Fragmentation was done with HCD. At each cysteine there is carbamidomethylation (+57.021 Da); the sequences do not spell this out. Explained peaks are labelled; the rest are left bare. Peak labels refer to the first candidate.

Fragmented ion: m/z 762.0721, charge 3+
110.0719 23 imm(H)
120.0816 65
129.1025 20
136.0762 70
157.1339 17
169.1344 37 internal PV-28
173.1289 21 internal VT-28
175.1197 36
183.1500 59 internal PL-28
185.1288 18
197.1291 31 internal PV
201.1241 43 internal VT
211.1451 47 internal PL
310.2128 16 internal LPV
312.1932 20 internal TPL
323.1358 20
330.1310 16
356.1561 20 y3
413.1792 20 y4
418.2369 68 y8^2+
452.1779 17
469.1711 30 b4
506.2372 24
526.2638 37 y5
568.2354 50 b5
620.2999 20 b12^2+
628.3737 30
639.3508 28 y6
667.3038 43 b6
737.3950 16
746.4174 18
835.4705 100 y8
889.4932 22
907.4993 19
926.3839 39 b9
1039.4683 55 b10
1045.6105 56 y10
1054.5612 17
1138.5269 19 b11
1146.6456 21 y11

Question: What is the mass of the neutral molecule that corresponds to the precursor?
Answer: 2283.194 Da, where the mass equals 3 times (m/z − 1.00728).

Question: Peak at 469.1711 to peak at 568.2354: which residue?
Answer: With a residue mass of 99.0684, valine (V) matches the gap of 99.0643.

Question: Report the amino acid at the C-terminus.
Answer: Alanine, i.e. A.

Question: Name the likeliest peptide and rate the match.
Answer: TDDHVVSGN[+0.9840]LVTPLPVILGHEA (very high, 99%)

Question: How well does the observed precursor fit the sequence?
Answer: Referenced to the computed m/z of 762.0655, the error is +8.7 ppm.

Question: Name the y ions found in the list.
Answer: y3, y4, y5, y6, y8, y10 and y11.